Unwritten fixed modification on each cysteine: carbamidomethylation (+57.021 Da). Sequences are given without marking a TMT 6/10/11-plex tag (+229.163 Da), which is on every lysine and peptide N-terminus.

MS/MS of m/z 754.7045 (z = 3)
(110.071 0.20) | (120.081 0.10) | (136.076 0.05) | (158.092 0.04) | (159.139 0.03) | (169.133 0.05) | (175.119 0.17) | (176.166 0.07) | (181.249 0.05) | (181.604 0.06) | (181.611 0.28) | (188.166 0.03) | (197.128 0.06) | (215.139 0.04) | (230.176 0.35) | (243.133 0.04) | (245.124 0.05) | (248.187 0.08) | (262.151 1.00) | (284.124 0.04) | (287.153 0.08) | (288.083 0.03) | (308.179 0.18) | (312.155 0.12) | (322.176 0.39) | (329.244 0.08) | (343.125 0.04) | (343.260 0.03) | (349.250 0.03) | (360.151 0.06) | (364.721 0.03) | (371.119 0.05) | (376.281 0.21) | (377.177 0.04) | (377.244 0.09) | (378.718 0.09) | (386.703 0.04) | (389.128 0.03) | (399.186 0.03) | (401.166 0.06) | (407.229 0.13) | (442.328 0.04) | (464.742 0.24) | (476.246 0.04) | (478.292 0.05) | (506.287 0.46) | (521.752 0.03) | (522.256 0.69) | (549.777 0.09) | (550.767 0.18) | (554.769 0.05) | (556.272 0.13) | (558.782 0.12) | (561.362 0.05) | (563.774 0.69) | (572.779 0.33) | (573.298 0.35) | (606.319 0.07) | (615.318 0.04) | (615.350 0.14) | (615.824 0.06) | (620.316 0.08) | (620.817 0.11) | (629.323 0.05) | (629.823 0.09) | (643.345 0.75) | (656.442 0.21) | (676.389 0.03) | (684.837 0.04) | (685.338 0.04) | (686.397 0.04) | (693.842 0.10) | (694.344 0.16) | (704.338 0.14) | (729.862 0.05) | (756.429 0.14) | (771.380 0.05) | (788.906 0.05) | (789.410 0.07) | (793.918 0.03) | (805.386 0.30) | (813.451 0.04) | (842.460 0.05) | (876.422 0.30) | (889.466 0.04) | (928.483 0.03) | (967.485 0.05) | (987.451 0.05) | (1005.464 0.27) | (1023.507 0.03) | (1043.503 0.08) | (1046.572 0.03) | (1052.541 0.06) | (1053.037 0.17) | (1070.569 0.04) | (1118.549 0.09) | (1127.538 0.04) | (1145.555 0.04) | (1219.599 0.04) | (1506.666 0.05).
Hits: {"FEHIGDDTLEATMPVDSR": "high, 99%"}
Modified residues: only the fixed ones
Elemental formula: C94[13C]4H153N24[15N]O34S
Protein match: 1,4-dihydroxy-2-naphthoyl-CoA hydrolase (menI, P77781)
Protein positions: 28-45
Protein's organism: Escherichia coli
Residues whose order the peaks leave open: none
Assignments:
| m/z | ion |
|---|---|
| 110.07 | Imm-H |
| 120.08 | Imm-F |
| 158.09 | y1-NH3 |
| 169.13 | internal PV-CO |
| 175.12 | y1 |
| 197.13 | internal PV |
| 215.14 | internal TL |
| 243.13 | internal LE |
| 245.12 | y2-NH3 |
| 262.15 | y2 |
| 287.15 | y5(2+) |
| 288.08 | internal GDD |
| 312.16 | internal PVD |
| 322.18 | b3(2+) |
| 349.25 | a1 |
| 360.15 | y3-NH3 |
| 377.18 | y3 |
| 377.24 | b1 |
| 378.72 | b4(2+) |
| 389.13 | internal GDDT |
| 399.19 | internal PVDS |
| 401.17 | internal IGDD |
| 407.23 | b5(2+) |
| 464.74 | b6(2+) |
| 476.25 | y4 |
| 478.29 | a2 |
| 506.29 | b2 |
| 522.26 | b7(2+) |
| 550.77 | y10-H2O(2+) |
| 556.27 | y5-NH3 |
| 563.77 | b8-H2O(2+) |
| 572.78 | b8(2+) |
| 573.30 | y5 |
| 615.35 | a3 |
| 620.32 | b9-H2O(2+) |
| 620.82 | b9-H2O(2+) iso1 |
| 629.32 | b9(2+) |
| 643.35 | b3 |
| 684.84 | b10-H2O(2+) |
| 685.34 | b10-H2O(2+) iso1 |
| 693.84 | b10(2+) |
| 694.34 | b10(2+) iso1 |
| 704.34 | y6 |
| 756.43 | b4 |
| 805.39 | y7 |
| 813.45 | b5 |
| 876.42 | y8 |
| 928.48 | b6 |
| 987.45 | y9-H2O |
| 1005.46 | y9 |
| 1043.50 | b7 |
| 1118.55 | y10 |
| 1219.60 | y11 |
| 1506.67 | y14 |

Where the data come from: Origin (species): Escherichia coli. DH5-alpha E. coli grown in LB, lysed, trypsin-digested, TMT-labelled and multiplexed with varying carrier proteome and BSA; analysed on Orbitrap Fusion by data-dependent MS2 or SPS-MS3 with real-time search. Experimental condition: strain: DH5-alpha; material: cell lysate digest; medium: LB broth. Protease for the digest: trypsin. The instrument in this experiment was Orbitrap Fusion; ions were fragmented by HCD.